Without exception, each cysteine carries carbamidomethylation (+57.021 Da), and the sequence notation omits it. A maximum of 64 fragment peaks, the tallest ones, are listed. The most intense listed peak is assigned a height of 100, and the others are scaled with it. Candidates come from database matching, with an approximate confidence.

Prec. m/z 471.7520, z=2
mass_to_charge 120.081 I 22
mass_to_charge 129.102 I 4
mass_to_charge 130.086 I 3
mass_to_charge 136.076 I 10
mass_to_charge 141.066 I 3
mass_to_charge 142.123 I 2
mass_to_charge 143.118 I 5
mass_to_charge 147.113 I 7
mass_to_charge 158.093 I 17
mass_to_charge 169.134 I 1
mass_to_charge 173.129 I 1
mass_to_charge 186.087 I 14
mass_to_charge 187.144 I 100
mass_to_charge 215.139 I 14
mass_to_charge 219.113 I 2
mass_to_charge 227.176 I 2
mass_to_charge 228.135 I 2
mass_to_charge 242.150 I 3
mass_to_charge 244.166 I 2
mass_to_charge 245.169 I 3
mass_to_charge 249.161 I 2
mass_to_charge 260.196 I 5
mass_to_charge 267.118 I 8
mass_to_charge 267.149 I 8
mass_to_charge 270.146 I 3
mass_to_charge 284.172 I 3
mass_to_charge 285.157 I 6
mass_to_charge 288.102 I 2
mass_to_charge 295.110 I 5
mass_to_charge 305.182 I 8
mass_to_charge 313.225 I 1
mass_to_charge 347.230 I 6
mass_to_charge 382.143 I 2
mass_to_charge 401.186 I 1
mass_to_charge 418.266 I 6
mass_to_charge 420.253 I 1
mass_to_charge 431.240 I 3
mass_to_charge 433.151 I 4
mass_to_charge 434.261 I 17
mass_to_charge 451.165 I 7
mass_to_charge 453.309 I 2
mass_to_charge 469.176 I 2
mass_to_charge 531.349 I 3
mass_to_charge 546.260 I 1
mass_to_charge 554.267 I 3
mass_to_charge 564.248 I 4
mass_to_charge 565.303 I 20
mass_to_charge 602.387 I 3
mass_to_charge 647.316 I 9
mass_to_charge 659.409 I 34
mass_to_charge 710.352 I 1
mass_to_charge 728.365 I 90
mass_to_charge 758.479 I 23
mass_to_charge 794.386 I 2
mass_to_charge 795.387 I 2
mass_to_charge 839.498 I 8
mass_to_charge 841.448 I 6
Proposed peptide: TLYMSSIK (confidence 99%)
Modifications: none
Formula: C42H71N9O13S
Precursor error: +0.3 ppm
Matched intensity: 57%
Cleavages seen: 7 of 7
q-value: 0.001
Measured neutral mass: 941.489 Da
Residues whose order the peaks leave open: none
Explained peaks:
mass_to_charge 120.081 I 22 id ?
mass_to_charge 129.102 I 4 id y(1)-H2O
mass_to_charge 130.086 I 3 id y(1)-NH3
mass_to_charge 136.076 I 10 id immonium Y
mass_to_charge 141.066 I 3 id ?
mass_to_charge 142.123 I 2 id ?
mass_to_charge 143.118 I 5 id ?
mass_to_charge 147.113 I 7 id y(1)
mass_to_charge 158.093 I 17 id ?
mass_to_charge 169.134 I 1 id ?
mass_to_charge 173.129 I 1 id ?
mass_to_charge 186.087 I 14 id ?
mass_to_charge 187.144 I 100 id a(2)
mass_to_charge 215.139 I 14 id b(2)
mass_to_charge 219.113 I 2 id ?
mass_to_charge 227.176 I 2 id ?
mass_to_charge 228.135 I 2 id ?
mass_to_charge 242.150 I 3 id ?
mass_to_charge 244.166 I 2 id ?
mass_to_charge 245.169 I 3 id ?
mass_to_charge 249.161 I 2 id ?
mass_to_charge 260.196 I 5 id y(2)
mass_to_charge 267.118 I 8 id internal-YM-CO
mass_to_charge 267.149 I 8 id ?
mass_to_charge 270.146 I 3 id ?
mass_to_charge 284.172 I 3 id ?
mass_to_charge 285.157 I 6 id ?
mass_to_charge 288.102 I 2 id ?
mass_to_charge 295.110 I 5 id internal-YM
mass_to_charge 305.182 I 8 id ?
mass_to_charge 313.225 I 1 id ?
mass_to_charge 347.230 I 6 id y(3)
mass_to_charge 382.143 I 2 id internal-YMS
mass_to_charge 401.186 I 1 id ?
mass_to_charge 418.266 I 6 id ?
mass_to_charge 420.253 I 1 id ?
mass_to_charge 431.240 I 3 id ?
mass_to_charge 433.151 I 4 id ?
mass_to_charge 434.261 I 17 id y(4)
mass_to_charge 451.165 I 7 id ?
mass_to_charge 453.309 I 2 id ?
mass_to_charge 469.176 I 2 id internal-YMSS
mass_to_charge 531.349 I 3 id ?
mass_to_charge 546.260 I 1 id ?
mass_to_charge 554.267 I 3 id ?
mass_to_charge 564.248 I 4 id ?
mass_to_charge 565.303 I 20 id y(5)
mass_to_charge 602.387 I 3 id ?
mass_to_charge 647.316 I 9 id ?
mass_to_charge 659.409 I 34 id ?
mass_to_charge 710.352 I 1 id y(6)-H2O
mass_to_charge 728.365 I 90 id y(6)
mass_to_charge 758.479 I 23 id ?
mass_to_charge 794.386 I 2 id ?
mass_to_charge 795.387 I 2 id ?
mass_to_charge 839.498 I 8 id ?
mass_to_charge 841.448 I 6 id y(7)

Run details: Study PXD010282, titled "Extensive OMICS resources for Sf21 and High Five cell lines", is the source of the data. The study's record names Spodoptera frugiperda and Trichoplusia ni. Recorded for this sample: strain: High Five; material: cells; extract: tryptic peptides, high pH reversed-phase prefractionated; method: MaxQuant Andromeda peak list, HCD FTMS. Enzyme used for proteolysis: trypsin. Peaks come from MaxQuant's processed lists, in which most multiply charged fragments are given as 1+.